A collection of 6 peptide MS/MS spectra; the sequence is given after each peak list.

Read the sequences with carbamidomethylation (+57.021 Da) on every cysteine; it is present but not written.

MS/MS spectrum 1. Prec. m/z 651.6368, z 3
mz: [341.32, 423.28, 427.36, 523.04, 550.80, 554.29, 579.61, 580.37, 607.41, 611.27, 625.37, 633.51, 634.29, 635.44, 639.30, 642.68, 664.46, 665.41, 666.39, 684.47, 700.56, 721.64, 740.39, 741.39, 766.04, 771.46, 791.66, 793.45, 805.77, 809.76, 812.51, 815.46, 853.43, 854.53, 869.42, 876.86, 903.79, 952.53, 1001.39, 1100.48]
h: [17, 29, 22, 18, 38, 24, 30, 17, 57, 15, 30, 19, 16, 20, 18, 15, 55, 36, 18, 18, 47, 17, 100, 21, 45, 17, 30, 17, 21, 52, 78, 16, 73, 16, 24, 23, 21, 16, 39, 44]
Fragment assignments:
| m/z | ion |
|---|---|
| 423.28 | y3 +FEK |
| 554.29 | y4 +M |
| 625.37 | y5 +A |
| 740.39 | y6 +D |
| 853.43 | y7 +L |
| 952.53 | y8 +V |
| 635.44 | y11(2+) +MGE |
| 812.51 | y14(2+) +PEQ |
| 876.86 | y15(2+) +E |
| 684.47 | b6 |
| 815.46 | b7 +M |
| 1001.39 | b9 +GE |
| 1100.48 | b10 +V |
| 550.80 | b10(2+) |
| 607.41 | b11(2+) +L |
| 700.56 | b13(2+) +DA |
| 766.04 | b14(2+) +M |
| 903.79 | b16(2+) +FE |
| 427.36 | y7(2+) or b4 |
| 741.39 | y6 13C |
| 854.53 | y7 13C |
Candidates:
#1 SLEPEQMGEVLDAMFEK, 99%
Formula: C84H133N19O30S2; Bond coverage: 11 of 16; Observed mass: 1951.889 Da; Stretches of unproven order: S1-L2, P4-Q6, G8-E9, F15-E16

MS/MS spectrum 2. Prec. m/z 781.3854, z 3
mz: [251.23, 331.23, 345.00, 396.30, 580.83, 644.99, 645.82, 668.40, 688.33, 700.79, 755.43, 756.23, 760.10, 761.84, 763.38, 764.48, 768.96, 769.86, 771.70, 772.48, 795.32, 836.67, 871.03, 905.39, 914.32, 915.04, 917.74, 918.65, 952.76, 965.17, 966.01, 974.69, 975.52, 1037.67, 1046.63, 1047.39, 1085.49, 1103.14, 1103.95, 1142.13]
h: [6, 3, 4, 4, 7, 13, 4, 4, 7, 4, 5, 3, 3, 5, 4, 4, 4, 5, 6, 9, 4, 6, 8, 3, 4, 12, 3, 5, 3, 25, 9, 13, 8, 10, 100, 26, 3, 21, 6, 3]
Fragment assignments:
| m/z | ion |
|---|---|
| 331.23 | y2 +RR |
| 688.33 | y5 +LED |
| 700.79 | y13(2+) |
| 871.03 | y16(2+) +PNE |
| 965.17 | y18(2+) +TS |
| 1046.63 | y19(2+) +Y |
| 1103.14 | y20(2+) +L |
| 251.23 | b2 +HL |
| 1037.67 | y19-H2O(2+) |
| 396.30 | b3-H2O |
| 795.32 | b7-H2O |
Candidates:
#1 HLYTSPNEGISGSPVDLEDRR, 90%
Formula: C99H156N30O36; Bond coverage: 7 of 20; Observed mass: 2341.134 Da; Stretches of unproven order: T4-S5, P6-E8, G9-D16, L17-D19

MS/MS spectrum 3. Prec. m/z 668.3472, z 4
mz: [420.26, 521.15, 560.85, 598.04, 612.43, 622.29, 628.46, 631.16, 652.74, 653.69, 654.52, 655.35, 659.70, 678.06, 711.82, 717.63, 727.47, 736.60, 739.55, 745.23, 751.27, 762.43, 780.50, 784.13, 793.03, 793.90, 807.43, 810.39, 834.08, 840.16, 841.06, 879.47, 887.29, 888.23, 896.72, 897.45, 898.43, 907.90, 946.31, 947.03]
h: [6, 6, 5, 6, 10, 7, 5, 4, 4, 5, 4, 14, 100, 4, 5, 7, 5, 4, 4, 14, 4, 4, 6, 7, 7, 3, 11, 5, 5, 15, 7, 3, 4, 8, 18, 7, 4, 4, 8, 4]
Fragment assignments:
| m/z | ion |
|---|---|
| 420.26 | y4 |
| 521.15 | y5 +T |
| 622.29 | y6 +T |
| 780.50 | y8 +SA |
| 879.47 | y9 +V |
| 736.60 | y14(2+) |
| 793.03 | y15(2+) +L |
| 745.23 | b6 |
| 840.16 | b14(2+) |
| 896.72 | b15(2+) +I |
| 807.43 | b22-H2O(3+) or b22-NH3(3+) |
Candidates:
#1 EICKDVLDILDNHLIVSATTGESK, 90%
Formula: C114H192N30O41S; Bond coverage: 9 of 23; Observed mass: 2669.360 Da; Stretches of unproven order: E1-V6, L7-I9, D11-L14, S17-A18, G21-K24

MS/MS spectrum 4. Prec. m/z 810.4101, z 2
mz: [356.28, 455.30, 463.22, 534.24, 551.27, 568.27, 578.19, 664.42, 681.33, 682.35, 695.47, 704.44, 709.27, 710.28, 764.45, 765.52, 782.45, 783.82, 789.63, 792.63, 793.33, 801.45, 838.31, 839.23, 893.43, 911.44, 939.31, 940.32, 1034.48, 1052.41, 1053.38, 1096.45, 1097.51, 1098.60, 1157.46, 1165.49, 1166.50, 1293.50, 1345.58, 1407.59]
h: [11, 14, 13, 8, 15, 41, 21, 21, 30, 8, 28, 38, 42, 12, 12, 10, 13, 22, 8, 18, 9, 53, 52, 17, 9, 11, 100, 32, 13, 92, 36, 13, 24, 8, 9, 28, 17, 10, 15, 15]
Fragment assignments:
| m/z | ion |
|---|---|
| 463.22 | y5 |
| 578.19 | y6 +D |
| 709.27 | y7 +M |
| 838.31 | y8 +E |
| 939.31 | y9 +T |
| 1052.41 | y10 +L |
| 1165.49 | y11 +L |
| 1293.50 | y12 +Q |
| 1407.59 | y13 +N |
| 704.44 | y13(2+) |
| 455.30 | b4 |
| 568.27 | b5 +L |
| 681.33 | b6 +L |
| 782.45 | b7 +T |
| 911.44 | b8 +E |
| 1157.46 | b10 +MD |
| 1345.58 | b12 +GM |
| 1034.48 | y10-H2O |
| 695.47 | y13-H2O(2+) |
| 551.27 | b5-NH3 |
| 664.42 | b6-NH3 |
| 764.45 | b7-H2O |
| 893.43 | b8-H2O |
| 801.45 | precursor-H2O(2+) |
| 682.35 | b6 13C |
| 710.28 | y7 13C |
| 839.23 | y8 13C |
| 940.32 | y9 13C |
| 1053.38 | y10 13C |
| 1166.50 | y11 13C |
Candidates:
#1 VINQLLTEMDGMGAK, 99%
Formula: C68H118N18O23S2; Bond coverage: 10 of 14; Observed mass: 1618.806 Da; Stretches of unproven order: V1-I2, G11-M12, G13-K15

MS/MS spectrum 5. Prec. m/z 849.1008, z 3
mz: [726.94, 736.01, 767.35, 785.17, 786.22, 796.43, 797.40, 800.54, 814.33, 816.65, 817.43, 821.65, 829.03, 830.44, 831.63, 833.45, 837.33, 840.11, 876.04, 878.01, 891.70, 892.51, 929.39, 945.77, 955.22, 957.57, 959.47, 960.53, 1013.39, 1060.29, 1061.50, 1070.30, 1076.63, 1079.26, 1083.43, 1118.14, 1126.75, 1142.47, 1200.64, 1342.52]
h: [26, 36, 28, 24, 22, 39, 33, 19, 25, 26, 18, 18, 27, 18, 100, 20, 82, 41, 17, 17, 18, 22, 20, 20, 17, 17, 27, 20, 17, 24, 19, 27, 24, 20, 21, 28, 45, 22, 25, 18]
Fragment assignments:
| m/z | ion |
|---|---|
| 796.43 | y7 |
| 959.47 | y8 +Y |
| 929.39 | b9 |
| 1126.75 | b22(2+) |
| 960.53 | y8 13C |
Candidates:
#1 DKESVGTVIGIDLGTTYSCVGVFK, 90%
Formula: C112H181N27O38S; Bond coverage: 4 of 23; Observed mass: 2544.281 Da; Stretches of unproven order: D1-I9, G10-T16, S18-V22, F23-K24

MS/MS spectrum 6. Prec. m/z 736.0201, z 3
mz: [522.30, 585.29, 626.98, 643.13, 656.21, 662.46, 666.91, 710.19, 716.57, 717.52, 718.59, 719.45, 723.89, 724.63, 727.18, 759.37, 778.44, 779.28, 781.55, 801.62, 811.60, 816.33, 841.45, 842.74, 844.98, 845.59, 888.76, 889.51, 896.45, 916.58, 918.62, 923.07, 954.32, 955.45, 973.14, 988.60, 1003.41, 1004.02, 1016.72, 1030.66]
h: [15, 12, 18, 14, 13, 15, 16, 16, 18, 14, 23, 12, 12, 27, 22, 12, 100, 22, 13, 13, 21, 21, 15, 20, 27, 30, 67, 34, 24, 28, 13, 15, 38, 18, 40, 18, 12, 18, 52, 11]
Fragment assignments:
| m/z | ion |
|---|---|
| 522.30 | y4 |
| 781.55 | y6 +CV |
| 896.45 | y7 +D |
| 626.98 | y11(2+) |
| 811.60 | y15(2+) |
| 918.62 | y17(2+) +DV |
| 1003.41 | y19(2+) +VA |
| 585.29 | b6 |
| 841.45 | b9 +ANA |
| 916.58 | b18(2+) |
| 973.14 | b19(2+) +L |
| 1016.72 | b20(2+) +S |
| 656.21 | b7 or b14(2+) |
| 954.32 | y18(2+) or b10 |
Candidates:
#1 AEVADVANAILDGADCVM[Oxidation]LSR, 99%
Formula: C90H152N26O34S2; Bond coverage: 11 of 20; Observed mass: 2205.038 Da; Stretches of unproven order: A1-E2, V3-A4, D5-V6, A7-A9, L11-A14, C16-V17

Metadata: Biological source: Magallana gigas. The sample: material: gill mitochondria; extract: phosphoprotein-enriched mitochondrial proteins. The digest was prepared with trypsin. The fragment scans are low resolution (about ±0.5 m/z).